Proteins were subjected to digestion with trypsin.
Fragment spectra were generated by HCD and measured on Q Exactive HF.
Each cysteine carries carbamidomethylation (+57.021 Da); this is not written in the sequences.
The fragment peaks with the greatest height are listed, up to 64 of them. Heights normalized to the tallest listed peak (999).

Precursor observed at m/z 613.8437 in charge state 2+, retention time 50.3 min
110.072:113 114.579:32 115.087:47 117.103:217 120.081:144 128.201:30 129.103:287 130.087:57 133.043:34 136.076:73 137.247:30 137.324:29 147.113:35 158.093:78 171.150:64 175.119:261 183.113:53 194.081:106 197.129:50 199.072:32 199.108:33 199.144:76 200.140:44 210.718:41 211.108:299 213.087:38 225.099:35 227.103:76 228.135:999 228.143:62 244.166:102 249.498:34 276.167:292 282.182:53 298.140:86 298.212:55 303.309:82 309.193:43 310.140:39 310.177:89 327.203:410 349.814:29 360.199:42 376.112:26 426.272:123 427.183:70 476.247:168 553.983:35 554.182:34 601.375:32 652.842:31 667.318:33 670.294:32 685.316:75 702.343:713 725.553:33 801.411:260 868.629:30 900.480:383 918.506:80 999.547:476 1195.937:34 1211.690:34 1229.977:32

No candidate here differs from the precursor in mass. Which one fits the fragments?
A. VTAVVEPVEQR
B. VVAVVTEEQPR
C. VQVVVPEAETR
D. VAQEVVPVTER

Selected: C, VQVVVPEAETR.

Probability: 99%
Assigned peaks:
228.135  b2
702.343  y6
999.547  y9
327.203  b3
900.480  y8
211.108  b2-NH3
276.167  y2
175.119  y1
801.411  y7
476.247  y4
426.272  b4
310.177  b3-NH3
298.140  internal-PEA
158.093  y1-NH3
227.103  internal-PE
199.144  internal-VV
685.316  y6-NH3
427.183  internal-PEAE
171.150  internal-VV-CO
298.212  internal-VVV
197.129  internal-VP
200.140  a2
309.193  b3-H2O
199.108  internal-PE-CO